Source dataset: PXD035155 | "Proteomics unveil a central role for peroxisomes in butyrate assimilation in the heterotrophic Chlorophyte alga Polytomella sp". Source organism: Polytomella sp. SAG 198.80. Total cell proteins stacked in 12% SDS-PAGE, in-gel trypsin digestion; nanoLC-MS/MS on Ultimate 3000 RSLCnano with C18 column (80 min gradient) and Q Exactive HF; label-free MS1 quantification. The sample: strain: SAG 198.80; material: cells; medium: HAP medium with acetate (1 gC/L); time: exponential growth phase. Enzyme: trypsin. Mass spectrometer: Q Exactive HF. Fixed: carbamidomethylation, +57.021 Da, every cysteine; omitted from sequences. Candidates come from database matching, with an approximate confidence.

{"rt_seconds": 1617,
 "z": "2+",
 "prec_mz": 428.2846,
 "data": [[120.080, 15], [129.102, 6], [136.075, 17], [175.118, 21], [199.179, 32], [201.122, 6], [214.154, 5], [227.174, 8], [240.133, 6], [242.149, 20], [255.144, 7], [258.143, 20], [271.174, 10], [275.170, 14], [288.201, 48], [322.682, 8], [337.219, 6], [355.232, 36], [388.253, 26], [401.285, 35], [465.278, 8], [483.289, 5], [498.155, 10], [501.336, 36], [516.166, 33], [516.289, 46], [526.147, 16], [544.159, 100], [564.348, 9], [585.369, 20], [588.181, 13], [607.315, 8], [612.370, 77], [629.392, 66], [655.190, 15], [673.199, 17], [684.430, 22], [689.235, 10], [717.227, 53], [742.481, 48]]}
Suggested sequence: LLQLLQK - 0.99
Calculated mass: 854.5589 Da | Precursor error: -5.0 ppm | Cleavages seen: 5 of 6
Marked peaks: {"275.170": "y_2+", "388.253": "y_3+", "501.336": "y_4+", "629.392": "y_5+", "742.481": "y_6+", "227.174": "b_2+", "355.232": "b_3+", "129.102": "y_1-H2O+", "258.143": "y_2-NH3+", "612.370": "y_5-NH3+", "337.219": "b_3-H2O+", "199.179": "a_2+", "483.289": "int QLLQ"}